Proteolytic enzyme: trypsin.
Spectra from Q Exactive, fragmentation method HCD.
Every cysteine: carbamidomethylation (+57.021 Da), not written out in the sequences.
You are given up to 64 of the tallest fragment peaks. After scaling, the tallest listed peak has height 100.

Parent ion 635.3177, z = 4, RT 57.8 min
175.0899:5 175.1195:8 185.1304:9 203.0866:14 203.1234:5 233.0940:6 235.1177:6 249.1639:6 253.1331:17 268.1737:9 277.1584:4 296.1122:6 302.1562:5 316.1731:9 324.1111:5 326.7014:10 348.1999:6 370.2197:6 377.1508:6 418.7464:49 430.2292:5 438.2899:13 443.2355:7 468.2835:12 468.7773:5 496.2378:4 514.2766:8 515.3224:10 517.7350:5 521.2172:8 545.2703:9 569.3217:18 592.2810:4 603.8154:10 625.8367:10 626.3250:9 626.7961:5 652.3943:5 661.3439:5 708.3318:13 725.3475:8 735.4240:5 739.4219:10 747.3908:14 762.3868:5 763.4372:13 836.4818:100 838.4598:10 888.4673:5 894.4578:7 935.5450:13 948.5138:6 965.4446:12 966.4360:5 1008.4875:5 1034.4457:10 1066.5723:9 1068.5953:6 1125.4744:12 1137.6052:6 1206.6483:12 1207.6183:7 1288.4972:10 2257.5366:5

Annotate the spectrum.
175.1195: y_1 +R
515.3224: y_5
652.3943: y_6 +H
326.7014: y_6(2+)
739.4219: y_7 +S
370.2197: y_7(2+)
836.4818: y_8 +P
418.7464: y_8(2+)
935.5450: y_9 +V
468.2835: y_9(2+)
1066.5723: y_10 +M
1137.6052: y_11 +A
569.3217: y_11(2+)
430.2292: b_4
545.2703: b_5 +D
708.3318: b_6 +Y
965.4446: b_8 +QE
1125.4744: b_9 +C
1288.4972: b_10 +Y
175.0899: internal-AM-CO
185.1304: internal-LA
203.0866: internal-AM
277.1584: internal-YL
302.1562: internal-AMV
316.1731: internal-LAM

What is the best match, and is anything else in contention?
{"KSVDDYQECYLAMVPSHAVVAR": 0.99}

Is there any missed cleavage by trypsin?
Yes, 1; the enzyme did not cut after K1.

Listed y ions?
y1, y5, y6, y7, y8, y9, y10 and y11.

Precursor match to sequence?
The m/z calculates to 635.3083, so the error is +14.7 ppm.